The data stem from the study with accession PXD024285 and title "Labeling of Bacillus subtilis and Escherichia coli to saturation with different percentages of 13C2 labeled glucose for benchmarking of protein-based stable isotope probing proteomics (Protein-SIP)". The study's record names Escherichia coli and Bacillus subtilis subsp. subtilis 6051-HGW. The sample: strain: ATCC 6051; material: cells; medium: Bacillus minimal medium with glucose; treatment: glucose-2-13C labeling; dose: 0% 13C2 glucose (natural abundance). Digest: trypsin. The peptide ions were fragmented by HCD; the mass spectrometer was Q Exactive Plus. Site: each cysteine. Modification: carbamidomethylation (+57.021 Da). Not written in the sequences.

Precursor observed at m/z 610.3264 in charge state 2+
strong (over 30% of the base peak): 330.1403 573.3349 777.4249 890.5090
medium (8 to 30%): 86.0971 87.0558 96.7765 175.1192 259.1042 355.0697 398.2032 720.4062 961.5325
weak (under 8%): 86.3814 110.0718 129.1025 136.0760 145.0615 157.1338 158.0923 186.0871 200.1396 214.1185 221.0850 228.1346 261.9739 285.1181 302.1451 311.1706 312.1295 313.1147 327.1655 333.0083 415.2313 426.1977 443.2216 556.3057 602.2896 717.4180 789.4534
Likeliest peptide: SGNALGFPTSLR
Conf.: very strong
Molecular formula: C53H86N16O17; Error: +2.1 ppm; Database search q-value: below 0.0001; Observed mass: 1218.638 Da; Order not fixed by the main ion series: S1-G2, P8-L11
Explained peaks: immonium L/I 86.0971, immonium N 87.0558, b2 145.0615, y1-NH3 158.0923, y1 175.1192, int(NA) 186.0871, b3 259.1042, a4 302.1451, b4-H2O 312.1295, b4-NH3 313.1147, b4 330.1403, a5 415.2313, b5-NH3 426.1977, b5 443.2216, y5-NH3 556.3057, y5 573.3349, y6 720.4062, y7 777.4249, y8 890.5090, y9 961.5325